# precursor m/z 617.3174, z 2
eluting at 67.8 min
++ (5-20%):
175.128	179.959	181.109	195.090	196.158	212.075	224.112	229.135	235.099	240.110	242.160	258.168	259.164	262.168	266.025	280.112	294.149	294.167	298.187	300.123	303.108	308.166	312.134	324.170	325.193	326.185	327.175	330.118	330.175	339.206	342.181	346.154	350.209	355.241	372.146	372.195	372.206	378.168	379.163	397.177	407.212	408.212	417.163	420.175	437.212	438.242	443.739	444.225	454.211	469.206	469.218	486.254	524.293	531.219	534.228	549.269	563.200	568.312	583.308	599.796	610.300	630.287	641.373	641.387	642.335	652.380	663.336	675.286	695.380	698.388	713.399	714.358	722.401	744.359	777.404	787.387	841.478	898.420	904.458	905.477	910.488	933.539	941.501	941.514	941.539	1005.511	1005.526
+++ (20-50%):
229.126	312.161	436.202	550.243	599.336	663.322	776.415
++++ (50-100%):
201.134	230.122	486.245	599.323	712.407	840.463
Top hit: DLTQLLNNM(+15.99)R
ID confidence: strong
Formula: C50H88N16O18S
Theoretical neutral mass: 1232.6183 Da
Precursor mass error: +1.6 ppm
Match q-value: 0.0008
Residues whose order the peaks leave open: D1-L2, N8-R10
What each peak is: y(3) +NM(+15.99)R 436.202, y(4) +N 550.243, y(5) +L 663.322, y(6) +L 776.415, y(7) +Q 904.458, y(8) +T 1005.511, y(4)-CH4SO 486.245, y(5)-CH4SO 599.323, y(6)-CH4SO 712.407, y(7)-NH3++ 444.225, y(8)-CH4SO 941.514, b(3)-H2O 312.161

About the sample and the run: The sample: organism: adeno-associated virus (recombinant vector); strain: AAV serotype 5; material: purified recombinant AAV vector preparation. Proteolytic enzyme: Asp-N. The instrument was timsTOF fleX MALDI-2.